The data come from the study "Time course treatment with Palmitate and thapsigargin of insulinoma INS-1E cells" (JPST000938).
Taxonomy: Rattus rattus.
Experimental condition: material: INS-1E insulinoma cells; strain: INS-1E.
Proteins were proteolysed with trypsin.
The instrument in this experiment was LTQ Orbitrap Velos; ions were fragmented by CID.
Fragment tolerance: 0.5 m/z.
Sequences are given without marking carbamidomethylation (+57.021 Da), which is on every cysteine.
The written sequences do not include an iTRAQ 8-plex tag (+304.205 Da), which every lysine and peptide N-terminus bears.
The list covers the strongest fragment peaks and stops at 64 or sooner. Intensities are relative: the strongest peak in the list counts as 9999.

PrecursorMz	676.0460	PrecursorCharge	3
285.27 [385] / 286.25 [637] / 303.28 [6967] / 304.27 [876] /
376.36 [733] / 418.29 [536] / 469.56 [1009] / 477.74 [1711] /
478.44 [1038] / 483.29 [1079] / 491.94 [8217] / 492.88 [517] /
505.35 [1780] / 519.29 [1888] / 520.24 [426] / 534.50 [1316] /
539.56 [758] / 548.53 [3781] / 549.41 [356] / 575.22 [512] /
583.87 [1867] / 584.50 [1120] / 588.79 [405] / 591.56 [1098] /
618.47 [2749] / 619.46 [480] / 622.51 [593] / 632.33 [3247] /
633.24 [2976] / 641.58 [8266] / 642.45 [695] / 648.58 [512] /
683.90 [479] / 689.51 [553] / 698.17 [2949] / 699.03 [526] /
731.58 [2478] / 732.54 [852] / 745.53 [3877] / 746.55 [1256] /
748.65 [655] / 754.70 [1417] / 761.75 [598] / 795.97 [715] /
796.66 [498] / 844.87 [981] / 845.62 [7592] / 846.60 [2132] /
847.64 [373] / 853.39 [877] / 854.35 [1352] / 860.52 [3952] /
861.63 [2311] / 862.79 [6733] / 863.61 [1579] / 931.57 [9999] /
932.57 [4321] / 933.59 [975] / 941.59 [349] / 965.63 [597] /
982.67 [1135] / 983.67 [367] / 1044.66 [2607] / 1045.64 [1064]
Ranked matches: {"AEIINHLADLLTDQR": 0.99}
Precursor mass error: +0.0 ppm
Bonds covered: 13 of 14
Source protein: Delta-1-pyrroline-5-carboxylate synthase (Aldh18a1, A0A8I6AAN3)
Precursor neutral mass: 2025.116 Da
Marked peaks:
- 285.27: y2-18
- 286.25: y2-17
- 303.28: y2
- 376.36: b1
- 418.29: y3
- 491.94: b6(2+)
- 505.35: b2
- 519.29: y4
- 520.24: y4 iso1
- 548.53: b7(2+)
- 583.87: b8(2+)
- 591.56: y10(2+)
- 618.47: b3
- 619.46: b3 iso1
- 632.33: y5
- 641.58: b9(2+)
- 648.58: y11(2+)
- 698.17: b10(2+)
- 731.58: b4
- 732.54: b4 iso1
- 745.53: y6
- 746.55: y6 iso1
- 754.70: b11(2+)
- 761.75: y13(2+)
- 845.62: b5
- 846.60: b5 iso1
- 860.52: y7
- 861.63: y7 iso1
- 862.79: b13(2+)
- 931.57: y8
- 932.57: y8 iso1
- 965.63: b6-17
- 982.67: b6
- 983.67: b6 iso1
- 1044.66: y9
- 1045.64: y9 iso1